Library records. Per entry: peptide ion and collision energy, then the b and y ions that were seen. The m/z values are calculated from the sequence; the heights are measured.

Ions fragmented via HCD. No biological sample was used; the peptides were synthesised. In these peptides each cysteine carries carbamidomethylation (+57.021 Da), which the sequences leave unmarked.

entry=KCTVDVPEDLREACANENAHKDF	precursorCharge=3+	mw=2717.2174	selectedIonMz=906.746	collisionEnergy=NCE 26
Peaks
289.13:231 "b2"
409.21:269 "y3"
546.27:115 "y4"
604.28:269 "b5"
703.34:231 "b6"
837.89:1000 "y14(2+)"
895.40:154 "y15(2+)"
1008.45:731 "y17(2+)"
1044.47:423 "b9"
1045.47:115 "y9"
1057.98:500 "y18(2+)"
1086.99:192 "b19(2+)"
1115.50:384 "y19(2+)"
1155.52:384 "b20(2+)"
1165.03:384 "y20(2+)"
1215.55:654 "y21(2+)"
1295.57:384 "y22(2+)"

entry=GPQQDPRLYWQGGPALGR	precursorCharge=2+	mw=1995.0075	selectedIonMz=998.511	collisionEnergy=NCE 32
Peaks
175.12:20 "y1"
526.23:20 "b5"
627.36:20 "y7"
735.90:1000 "y13(2+)"
941.50:10 "y9"

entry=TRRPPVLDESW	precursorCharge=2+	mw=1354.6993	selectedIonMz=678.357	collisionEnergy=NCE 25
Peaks
205.10:30 "y1"
258.16:10 "b2"
292.13:50 "y2"
410.76:40 "b7(2+)"
414.26:130 "b3"
468.27:1000 "b8(2+)"
532.80:170 "b9(2+)"
576.31:80 "b10(2+)"
935.54:10 "b8"
942.46:120 "y8"
1098.56:30 "y9"

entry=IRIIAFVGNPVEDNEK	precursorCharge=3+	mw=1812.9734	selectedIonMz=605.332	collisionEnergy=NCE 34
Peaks
147.11:290 "y1"
270.19:40 "b2"
276.16:30 "y2"
357.74:30 "b6(2+)"
383.28:20 "b3"
390.20:190 "y3"
407.27:20 "b7(2+)"
415.70:580 "y7(2+)"
472.72:30 "y8(2+)"
496.36:60 "b4"
505.23:160 "y4"
541.33:20 "b10(2+)"
567.40:330 "b5"
634.27:490 "y5"
714.47:1000 "b6"
733.34:260 "y6"
813.53:180 "b7"
830.39:690 "y7"
870.56:450 "b8"
944.43:30 "y8"
984.60:350 "b9"
1001.45:110 "y9"
1100.52:20 "y10"

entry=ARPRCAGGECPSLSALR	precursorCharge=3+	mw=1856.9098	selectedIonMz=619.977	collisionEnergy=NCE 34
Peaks
175.12:640 "y1"
228.15:150 "b2"
241.15:80 "b4(2+)"
372.22:180 "y7(2+)"
446.27:240 "y4"
452.24:70 "y8(2+)"
478.23:400 "b9(2+)"
545.27:80 "y10(2+)"
558.25:330 "b10(2+)"
559.36:120 "y5"
646.39:260 "y6"
650.29:150 "b12(2+)"
706.83:130 "b13(2+)"
743.44:1000 "y7"
750.35:310 "b14(2+)"
785.86:430 "b15(2+)"
815.89:700 "y15(2+)"
842.41:140 "b16(2+)"
903.47:250 "y8"
1032.51:50 "y9"
1217.59:50 "y12"

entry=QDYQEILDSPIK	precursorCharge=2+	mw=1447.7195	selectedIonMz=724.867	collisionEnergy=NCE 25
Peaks
147.11:130 "y1"
244.09:370 "b2"
260.20:20 "y2"
357.25:220 "y3"
407.16:310 "b3"
444.28:520 "y4"
521.79:60 "y9(2+)"
535.21:80 "b4"
559.31:490 "y5"
603.32:70 "y10(2+)"
664.26:110 "b5"
672.39:1000 "y6"
777.34:80 "b6"
785.48:560 "y7"
890.43:30 "b7"
914.52:590 "y8"
1005.45:50 "b8"
1042.58:260 "y9"
1092.48:20 "b9"
1205.64:290 "y10"
1302.62:10 "b11"
1320.67:90 "y11"

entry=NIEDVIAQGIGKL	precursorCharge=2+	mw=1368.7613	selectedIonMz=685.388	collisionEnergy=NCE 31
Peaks
132.10:40 "y1"
228.13:840 "b2"
260.20:100 "y2"
317.22:390 "y3"
357.18:240 "b3"
430.30:80 "y4"
472.20:390 "b4"
487.32:390 "y5"
571.27:270 "b5"
615.38:150 "y6"
684.36:90 "b6"
686.42:610 "y7"
755.39:50 "b7"
799.50:520 "y8"
883.45:30 "b8"
898.57:200 "y9"
940.47:60 "b9"
1013.60:410 "y10"
1053.56:10 "b10"
1142.64:1000 "y11"

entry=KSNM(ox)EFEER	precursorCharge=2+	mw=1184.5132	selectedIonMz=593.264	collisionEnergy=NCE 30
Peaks
175.12:416 "y1"
216.13:156 "b2"
304.16:844 "y2"
433.20:52 "y3"
580.27:312 "y4"
709.32:299 "y5"
856.35:156 "y6"
882.37:247 "b7"
970.39:377 "y7"
1011.41:104 "b8"
1057.43:1000 "y8"

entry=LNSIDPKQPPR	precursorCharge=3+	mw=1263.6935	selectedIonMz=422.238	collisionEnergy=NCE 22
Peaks
228.13:110 "b2"
313.19:20 "y5(2+)"
315.17:40 "b3"
361.72:1000 "y6(2+)"
369.22:110 "y3"
419.23:40 "y7(2+)"
475.77:30 "y8(2+)"
497.28:110 "y4"
519.29:450 "y9(2+)"
543.28:110 "b5"
576.31:400 "y10(2+)"
625.38:10 "y5"
722.43:40 "y6"
837.46:10 "y7"

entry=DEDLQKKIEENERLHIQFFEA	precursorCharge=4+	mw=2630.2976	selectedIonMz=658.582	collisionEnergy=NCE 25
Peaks
219.10:101 "y2"
245.08:45 "b2"
360.10:22 "b3"
366.17:56 "y3"
513.23:22 "y4"
626.65:67 "b15(3+)"
645.34:11 "y10(2+)"
664.34:79 "b16(3+)"
707.03:551 "b17(3+)"
720.38:11 "y17(3+)"
756.05:1000 "b18(3+)"
758.07:34 "y18(3+)"
796.42:225 "y19(3+)"
805.08:472 "b19(3+)"
839.43:45 "y20(3+)"
848.09:629 "b20(3+)"
939.47:45 "b15(2+)"
996.01:34 "b16(2+)"
1060.04:22 "b17(2+)"
1133.58:22 "b18(2+)"

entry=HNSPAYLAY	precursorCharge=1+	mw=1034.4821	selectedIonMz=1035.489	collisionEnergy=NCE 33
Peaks
252.11:1000 "b2"
253.12:50 "y2"
339.14:690 "b3"
366.20:20 "y3"
507.23:310 "b5"
670.29:360 "b6"
697.36:140 "y6"
783.38:290 "b7"
784.39:40 "y7"
854.42:190 "b8"